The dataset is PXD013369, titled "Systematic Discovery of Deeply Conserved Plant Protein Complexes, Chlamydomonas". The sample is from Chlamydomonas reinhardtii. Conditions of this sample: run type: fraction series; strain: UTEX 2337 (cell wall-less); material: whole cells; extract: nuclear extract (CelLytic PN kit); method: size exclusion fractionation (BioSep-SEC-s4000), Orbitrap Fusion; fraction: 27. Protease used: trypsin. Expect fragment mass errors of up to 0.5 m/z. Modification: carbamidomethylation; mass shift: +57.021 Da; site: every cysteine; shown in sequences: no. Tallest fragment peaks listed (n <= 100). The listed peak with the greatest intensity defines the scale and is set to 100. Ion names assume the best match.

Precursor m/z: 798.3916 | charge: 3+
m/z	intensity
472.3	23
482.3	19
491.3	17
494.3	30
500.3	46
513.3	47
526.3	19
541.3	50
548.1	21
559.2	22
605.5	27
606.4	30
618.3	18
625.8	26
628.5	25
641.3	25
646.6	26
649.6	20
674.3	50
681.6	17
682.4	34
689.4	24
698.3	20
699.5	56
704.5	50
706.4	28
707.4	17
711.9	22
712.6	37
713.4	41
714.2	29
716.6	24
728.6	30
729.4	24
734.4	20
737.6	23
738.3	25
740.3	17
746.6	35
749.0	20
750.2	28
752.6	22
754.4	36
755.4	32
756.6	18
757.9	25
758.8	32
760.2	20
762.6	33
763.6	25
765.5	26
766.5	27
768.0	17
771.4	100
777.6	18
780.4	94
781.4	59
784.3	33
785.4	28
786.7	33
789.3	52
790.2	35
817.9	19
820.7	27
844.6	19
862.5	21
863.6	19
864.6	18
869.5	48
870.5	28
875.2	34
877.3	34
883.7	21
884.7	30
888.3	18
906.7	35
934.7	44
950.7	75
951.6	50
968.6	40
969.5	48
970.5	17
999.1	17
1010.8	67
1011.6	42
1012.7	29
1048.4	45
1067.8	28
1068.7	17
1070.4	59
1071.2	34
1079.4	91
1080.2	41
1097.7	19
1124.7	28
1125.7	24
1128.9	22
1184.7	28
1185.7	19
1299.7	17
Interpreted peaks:
- y4, 526.3
- y5 +D, 641.3
- y6 +L, 754.4
- y7 +D, 869.5
- y8 +V, 968.6
- y9 +E, 1097.7
- y10 +S, 1184.7
- y11 +D, 1299.7
- y13++ +FL, 780.4
- y14++ +K, 844.6
- y16++ +PD, 950.7
- y18++ +EQ, 1079.4
- y19++ +V, 1128.9
- b4, 494.3
- b6 +PD, 706.4
- b8++ +KF, 491.3
- b9++ +L, 548.1
- b10++ +D, 605.5
- b12++ +SE, 713.4
- b14++ +VD, 820.7
- b15++ +L, 877.3
- b16++ +D, 934.7
- b17++ +E, 999.1
- b18++ +H, 1067.8
- y7 iso1, 870.5
- y10 iso1, 1185.7
What it could be:
1) HVEQPDKFLDSEVDLDEHIK - 99%
Modified residues: none
Formula: C105H161N27O37
Theoretical neutral mass: 2392.1547 Da
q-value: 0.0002
Observed mass: 2392.153 Da
Stretches of unproven order: E3-Q4, P5-D6, I19-K20